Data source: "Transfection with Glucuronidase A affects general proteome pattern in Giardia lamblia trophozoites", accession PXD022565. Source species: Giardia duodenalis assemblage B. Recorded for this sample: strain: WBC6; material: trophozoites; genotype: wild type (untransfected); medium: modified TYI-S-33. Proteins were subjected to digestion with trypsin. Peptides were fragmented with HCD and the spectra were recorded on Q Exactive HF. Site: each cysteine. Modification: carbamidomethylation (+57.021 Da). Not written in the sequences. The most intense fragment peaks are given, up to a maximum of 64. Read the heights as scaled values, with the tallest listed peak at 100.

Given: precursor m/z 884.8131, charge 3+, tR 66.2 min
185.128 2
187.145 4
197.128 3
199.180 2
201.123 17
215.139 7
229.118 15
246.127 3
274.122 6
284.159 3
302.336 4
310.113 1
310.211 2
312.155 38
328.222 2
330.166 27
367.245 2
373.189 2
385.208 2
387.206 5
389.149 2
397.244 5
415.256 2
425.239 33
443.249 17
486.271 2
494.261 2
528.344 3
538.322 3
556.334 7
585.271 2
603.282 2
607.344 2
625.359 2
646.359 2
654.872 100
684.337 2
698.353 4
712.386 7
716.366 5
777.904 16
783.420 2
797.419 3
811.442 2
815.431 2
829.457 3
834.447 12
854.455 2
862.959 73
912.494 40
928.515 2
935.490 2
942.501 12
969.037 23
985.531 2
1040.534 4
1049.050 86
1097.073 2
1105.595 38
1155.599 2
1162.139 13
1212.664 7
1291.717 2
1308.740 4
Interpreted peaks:
  187.145 int. LT-CO
  197.128 int. LT-H2O
  201.123 a2
  215.139 int. LT
  229.118 b2
  246.127 int. IC-CO
  274.122 int. IC
  310.211 int. LTL-H2O
  312.155 b3-H2O
  328.222 int. LTL
  330.166 b3
  367.245 int. PLR
  373.189 int. CLV
  387.206 int. LIC
  415.256 a4
  425.239 b4-H2O
  443.249 b4
  486.271 int. ICLV
  538.322 b5-H2O
  556.334 b5
  646.359 y12-NH3 2+
  654.872 y12 2+
  698.353 b6-H2O
  712.386 y13 2+
  716.366 b6
  777.904 y14 2+
  811.442 b7-H2O
  829.457 b7
  834.447 y15 2+
  862.959 y16 2+
  912.494 y17 2+
  928.515 b8
  942.501 y9
  969.037 y18 2+
  985.531 b9
  1040.534 y19-NH3 2+
  1049.050 y19 2+
  1097.073 y20-NH3 2+
  1105.595 y20 2+
  1162.139 y21 2+
  1212.664 y22 2+
  1291.717 y12-NH3
  1308.740 y12
Rank 1: DLTLICLVGIMDPLRPGVTNAVER [high, 99%]
Modifications: only the fixed ones; Molecular formula: C115H198N32O35S2; Calculated mass: 2651.4139 Da; Mass error: +1.4 ppm; Bond coverage: 12 of 23; Source protein: Plasma membrane calcium-transporting ATPase 2 (QR46_1583, A0A132NWG7); Organism: Giardia duodenalis; Precursor neutral mass: 2651.417 Da; Residues whose order the peaks leave open: D1-L2, P13-R15, P16-R24